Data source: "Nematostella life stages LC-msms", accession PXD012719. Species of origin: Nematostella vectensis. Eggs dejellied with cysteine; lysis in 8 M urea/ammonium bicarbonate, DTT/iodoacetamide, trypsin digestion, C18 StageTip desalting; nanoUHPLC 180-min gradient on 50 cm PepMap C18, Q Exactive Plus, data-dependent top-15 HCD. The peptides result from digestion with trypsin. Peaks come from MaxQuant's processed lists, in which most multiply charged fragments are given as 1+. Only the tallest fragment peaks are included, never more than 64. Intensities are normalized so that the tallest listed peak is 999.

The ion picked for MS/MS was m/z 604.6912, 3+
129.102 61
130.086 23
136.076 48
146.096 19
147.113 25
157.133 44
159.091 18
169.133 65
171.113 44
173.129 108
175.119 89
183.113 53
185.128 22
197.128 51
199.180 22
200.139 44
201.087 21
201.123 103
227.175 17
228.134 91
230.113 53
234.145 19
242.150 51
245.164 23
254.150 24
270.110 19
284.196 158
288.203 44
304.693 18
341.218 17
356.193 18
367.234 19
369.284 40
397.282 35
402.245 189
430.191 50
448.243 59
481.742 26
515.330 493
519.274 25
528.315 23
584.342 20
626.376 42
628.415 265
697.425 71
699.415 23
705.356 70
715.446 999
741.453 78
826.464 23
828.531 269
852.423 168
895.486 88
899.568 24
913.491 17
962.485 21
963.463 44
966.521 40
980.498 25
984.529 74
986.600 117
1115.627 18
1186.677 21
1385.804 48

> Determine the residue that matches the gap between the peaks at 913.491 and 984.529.
The spacing comes out at 71.038. That corresponds to alanine (A), residue mass 71.037.

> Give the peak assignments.
715.446,y(6)
515.330,y(4)
828.531,y(7)
628.415,y(5)
402.245,y(3)
284.196,b(3)
986.600,y(9)
173.129,int. IS-CO
201.123,int. IS
228.134,int. LN
175.119,y(1)
895.486,b(9)-H2O
984.529,b(10)
697.425,b(7)
230.113,int. TQ
183.113,int. IS-H2O
430.191,int. TQAE
200.139,int. LN-CO
157.133,int. AI-CO
288.203,y(2)
171.113,b(2)
369.284,a(4)
966.521,b(10)-H2O
397.282,b(4)
899.568,y(8)
826.464,b(8)
199.180,int. LI-CO
185.128,int. AI
1186.677,y(11)
201.087,int. AE
913.491,b(9)
227.175,int. LI
341.218,int. LLN

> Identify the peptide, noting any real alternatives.
IGLITQAESAISLLNLR, very strong

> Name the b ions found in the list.
b2, b3, b4, b7, b8, b9 and b10.

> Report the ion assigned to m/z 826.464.
You are looking at b(8) at m/z 826.464, which corresponds to the first 8 residues (IGLITQAE), charge 1+.

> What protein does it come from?
Citramalyl-CoA lyase, mitochondrial (NEMVEDRAFT_v1g179528, A7RLV7), residues 112 to 128.

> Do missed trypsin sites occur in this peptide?
None were missed.